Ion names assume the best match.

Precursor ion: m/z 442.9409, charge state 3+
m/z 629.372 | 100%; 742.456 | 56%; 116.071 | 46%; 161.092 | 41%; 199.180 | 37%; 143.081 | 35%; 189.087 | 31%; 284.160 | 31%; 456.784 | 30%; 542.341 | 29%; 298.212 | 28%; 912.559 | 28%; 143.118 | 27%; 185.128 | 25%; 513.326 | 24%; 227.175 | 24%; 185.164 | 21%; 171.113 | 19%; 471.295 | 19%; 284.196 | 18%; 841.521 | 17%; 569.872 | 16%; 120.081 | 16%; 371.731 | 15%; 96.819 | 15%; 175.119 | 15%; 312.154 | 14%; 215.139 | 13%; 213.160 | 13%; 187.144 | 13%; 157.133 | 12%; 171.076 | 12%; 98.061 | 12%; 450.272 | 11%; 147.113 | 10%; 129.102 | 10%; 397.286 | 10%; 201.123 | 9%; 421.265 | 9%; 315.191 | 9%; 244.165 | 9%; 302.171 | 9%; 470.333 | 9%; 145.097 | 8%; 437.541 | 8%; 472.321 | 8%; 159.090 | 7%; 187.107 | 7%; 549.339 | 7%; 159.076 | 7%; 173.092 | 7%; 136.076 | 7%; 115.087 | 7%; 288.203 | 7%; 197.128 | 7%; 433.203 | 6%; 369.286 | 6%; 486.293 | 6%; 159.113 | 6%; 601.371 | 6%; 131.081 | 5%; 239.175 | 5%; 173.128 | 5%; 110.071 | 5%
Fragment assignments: 629.372 (y6) | 742.456 (y7) | 161.092 (a2) | 199.180 (LI-CO internal) | 143.081 (AA internal) | 189.087 (b2) | 284.160 (b3-H2O) | 456.784 (y9^2+) | 542.341 (y5) | 298.212 (LIA internal) | 912.559 (y9) | 143.118 (AV-CO internal) | 185.128 (IA internal) | 513.326 (y10^2+) | 227.175 (LI internal) | 185.164 (VL-CO internal) | 171.113 (AV internal) | 284.196 (IAV internal) | 841.521 (y8) | 569.872 (y11^2+) | 371.731 (y7^2+) | 215.139 (TL internal) | 213.160 (VL internal) | 187.144 (TL-CO internal) | 157.133 (IA-CO internal) | 171.076 (b2-H2O) | 147.113 (y1) | 129.102 (y1-H2O) | 201.123 (LS internal) | 421.265 (y8^2+) | 315.191 (y6^2+) | 244.165 (y2) | 302.171 (b3) | 159.076 (SA internal) | 115.087 (AA-CO internal) | 197.128 (TL-H2O internal) | 486.293 (b5) | 131.081 (SA-CO internal) | 173.128 (LS-CO internal)
Match: STLIAVLSAARPK
Estimated confidence: almost certain, 99%
Could also be: none found
Modified residues: none
Chemical formula: C59H107N17O17
Precursor error: -1.7 ppm
Matched intensity: 75%
Bonds covered: 9 of 12
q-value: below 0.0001
Measured neutral mass: 1325.801 Da

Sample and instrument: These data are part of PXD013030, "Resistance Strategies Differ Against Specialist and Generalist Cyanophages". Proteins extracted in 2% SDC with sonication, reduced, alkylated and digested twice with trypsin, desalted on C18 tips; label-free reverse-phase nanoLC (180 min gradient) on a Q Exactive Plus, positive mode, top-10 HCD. Protein digestion was performed with trypsin. Precursors were fragmented using HCD.